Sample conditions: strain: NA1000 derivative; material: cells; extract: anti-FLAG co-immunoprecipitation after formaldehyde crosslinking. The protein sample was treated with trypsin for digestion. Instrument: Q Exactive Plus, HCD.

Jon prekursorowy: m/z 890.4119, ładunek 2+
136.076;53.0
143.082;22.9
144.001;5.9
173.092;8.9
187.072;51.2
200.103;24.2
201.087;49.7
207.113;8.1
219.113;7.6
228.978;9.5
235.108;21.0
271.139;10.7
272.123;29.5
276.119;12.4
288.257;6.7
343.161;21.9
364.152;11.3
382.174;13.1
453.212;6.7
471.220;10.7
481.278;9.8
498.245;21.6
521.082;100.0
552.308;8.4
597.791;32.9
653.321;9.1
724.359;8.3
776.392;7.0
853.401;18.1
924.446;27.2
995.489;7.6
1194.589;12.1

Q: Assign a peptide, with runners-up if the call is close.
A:
1) AAEAQGDPIAAQAFYAEG, probability 99%

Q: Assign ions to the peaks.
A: 136.076 -> imm(Y), 143.082 -> b2, 173.092 -> AE-CO internal, 187.072 -> y2-H2O, 200.103 -> AQ internal, 201.087 -> AE internal, 207.113 -> YA-CO internal, 219.113 -> AF internal, 235.108 -> YA internal, 271.139 -> AAQ internal, 272.123 -> b3, 276.119 -> y3, 343.161 -> b4, 364.152 -> YAE internal, 382.174 -> AFY internal, 453.212 -> b5-H2O, 471.220 -> b5, 481.278 -> PIAAQ internal, 853.401 -> b9, 924.446 -> b10, 995.489 -> b11, 1194.589 -> b13

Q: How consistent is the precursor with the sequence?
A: Error in ppm: -1.1 (calculated m/z 890.4128).

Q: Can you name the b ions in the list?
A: b2, b3, b4, b5, b9, b10, b11 and b13.

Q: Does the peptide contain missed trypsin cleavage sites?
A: Missed cleavages: none.